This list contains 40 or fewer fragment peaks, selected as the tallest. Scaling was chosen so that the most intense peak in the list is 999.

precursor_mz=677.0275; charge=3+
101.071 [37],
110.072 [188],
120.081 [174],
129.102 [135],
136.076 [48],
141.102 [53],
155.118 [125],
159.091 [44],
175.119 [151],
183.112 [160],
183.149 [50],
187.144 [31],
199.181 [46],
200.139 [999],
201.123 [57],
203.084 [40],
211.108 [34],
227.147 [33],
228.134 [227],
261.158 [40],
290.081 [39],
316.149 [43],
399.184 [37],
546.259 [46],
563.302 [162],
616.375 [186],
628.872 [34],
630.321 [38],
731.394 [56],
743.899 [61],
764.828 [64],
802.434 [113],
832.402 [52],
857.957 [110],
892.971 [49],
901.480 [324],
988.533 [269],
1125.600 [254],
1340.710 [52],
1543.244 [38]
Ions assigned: 175.119: y1 +R | 616.375: y5 | 731.394: y6 +D | 802.434: y7 +A | 988.533: y9 +SV | 1125.600: y10 +H | 563.302: y10 2+ | 743.899: y13 2+ +FTI | 857.957: y15 2+ +DL | 901.480: y16 2+ +S | 228.134: b2 +NL | 892.971: y16-NH3 2+ | 211.108: b2-NH3 | 200.139: a2 | 183.112: int(LS-H2O) | 201.123: int(LS) | 261.158: int(LF) | 316.149: int(LSD) | 101.071: Q immonium | 110.072: H immonium | 120.081: F immonium
Likeliest peptide: NLSDLFTIHSVADVQTLR
Conf.: firm
Modified residues: none; Formula: C89H145N25O29; Calculated monoisotopic mass: 2028.0640 Da; Protein match: G2/M phase-specific E3 ubiquitin-protein ligase (G2e3, Q5RJY2); Protein's organism: Mus musculus; Order not fixed by the main ion series: N1-L2, D4-L5, F6-I8, S10-V11, V14-L17

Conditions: Organism(s): Mus musculus. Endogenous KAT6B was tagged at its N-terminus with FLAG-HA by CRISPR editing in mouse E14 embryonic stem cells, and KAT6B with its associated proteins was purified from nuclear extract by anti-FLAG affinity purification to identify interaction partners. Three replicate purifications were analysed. The protein sample was treated with trypsin for digestion. Note that the data were acquired on Orbitrap Fusion Lumos with HCD fragmentation.